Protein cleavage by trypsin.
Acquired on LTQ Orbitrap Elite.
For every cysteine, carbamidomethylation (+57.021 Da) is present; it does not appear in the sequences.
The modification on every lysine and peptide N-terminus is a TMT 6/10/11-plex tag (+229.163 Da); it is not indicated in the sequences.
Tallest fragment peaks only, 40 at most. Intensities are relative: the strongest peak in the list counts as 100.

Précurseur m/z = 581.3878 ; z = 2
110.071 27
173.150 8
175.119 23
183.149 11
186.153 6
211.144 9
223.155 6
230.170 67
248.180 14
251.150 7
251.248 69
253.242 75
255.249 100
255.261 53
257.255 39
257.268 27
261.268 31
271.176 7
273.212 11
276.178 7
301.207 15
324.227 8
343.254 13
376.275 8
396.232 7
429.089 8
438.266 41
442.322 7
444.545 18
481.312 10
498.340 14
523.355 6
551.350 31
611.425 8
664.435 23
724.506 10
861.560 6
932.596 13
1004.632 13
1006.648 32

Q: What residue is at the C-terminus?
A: Arginine, written R.

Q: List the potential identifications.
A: AHLLPLLR
ID confidence: very high, 99%

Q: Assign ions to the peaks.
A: imm H 110.07 | y1 175.12 | tag ion 230.17 | y2-NH3 271.18 | a1 273.21 | b1 301.21 | LLP internal 324.23 | b2 438.27 | y4-NH3 481.31 | y4 498.34 | a3 523.36 | b3 551.35 | y5 611.43 | b4 664.44 | y6 724.51 | y7 861.56

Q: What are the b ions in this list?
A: b1, b2, b3 and b4.

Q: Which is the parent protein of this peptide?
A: Pterin-4-alpha-carbinolamine dehydratase (A0A3Q2CG52), residues 14 to 21.

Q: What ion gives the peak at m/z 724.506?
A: The peak at m/z 724.506 is y6: the last 6 residues (LLPLLR), charge 1+.

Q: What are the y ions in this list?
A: y1, y4, y5, y6 and y7.